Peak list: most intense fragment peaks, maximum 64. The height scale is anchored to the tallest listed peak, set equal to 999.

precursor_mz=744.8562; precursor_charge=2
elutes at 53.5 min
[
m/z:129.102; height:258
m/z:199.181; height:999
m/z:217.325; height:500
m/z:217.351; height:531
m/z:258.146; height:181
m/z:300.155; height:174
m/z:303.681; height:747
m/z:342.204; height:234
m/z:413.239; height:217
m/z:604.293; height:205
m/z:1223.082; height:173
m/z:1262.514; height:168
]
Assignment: LIDALEDDDDVQK (prob. 0.90)
Calculated mass: 1487.6991 Da
Mass error: -0.9 ppm
Intensity explained: 56%
Protein's organism: Streptococcus mutans
Ions assigned:
  129.102 y1-H2O
  199.181 a2
  258.146 y2-NH3
  300.155 int. IDA
  342.204 b3
  413.239 b4
  604.293 y5
  1262.514 y11

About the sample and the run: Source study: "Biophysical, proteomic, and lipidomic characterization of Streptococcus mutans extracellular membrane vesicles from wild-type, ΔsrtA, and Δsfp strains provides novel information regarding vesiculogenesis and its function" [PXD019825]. Origin (species): Streptococcus mutans serotype C. Streptococcus mutans wild type and deletion mutants of sortase A and the 4'-phosphopantetheinyl transferase Sfp were compared. These runs are the proteomes of cytoplasmic membrane preparations from each strain. The design tests how the gene deletions change the membrane proteome. Recorded for this sample: material: cytoplasmic membrane; medium: Terleckyj defined medium; genotype: wild type. The protein sample was treated with trypsin for digestion. Measurements were performed with Q Exactive HF as the instrument.